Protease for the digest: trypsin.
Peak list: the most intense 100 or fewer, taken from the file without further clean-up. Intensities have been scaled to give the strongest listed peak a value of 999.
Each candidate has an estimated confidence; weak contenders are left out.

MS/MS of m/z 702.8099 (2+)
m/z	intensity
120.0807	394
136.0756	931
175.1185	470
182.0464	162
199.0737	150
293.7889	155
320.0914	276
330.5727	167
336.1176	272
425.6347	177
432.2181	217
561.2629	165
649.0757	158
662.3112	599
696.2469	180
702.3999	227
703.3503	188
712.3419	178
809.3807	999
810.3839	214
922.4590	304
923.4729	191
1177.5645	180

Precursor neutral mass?
The value is 1403.605 Da, the product of (m/z − 1.00728) and 2.

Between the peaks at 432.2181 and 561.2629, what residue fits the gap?
Observed 129.0448, residue mass 129.0426, matched to glutamate (E).

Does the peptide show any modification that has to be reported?
Yes, report oxidation on M4.

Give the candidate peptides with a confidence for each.
YGDM[+15.9949]LFTEQER
Reliability: almost certain

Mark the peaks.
[(120.0807, "F immonium"), (136.0756, "Y immonium"), (175.1185, "y1"), (320.0914, "GDM[+15.9949] internal"), (336.1176, "b3"), (432.2181, "y3"), (561.2629, "y4"), (662.3112, "y5"), (809.3807, "y6"), (810.3839, "y6 iso1"), (922.4590, "y7")]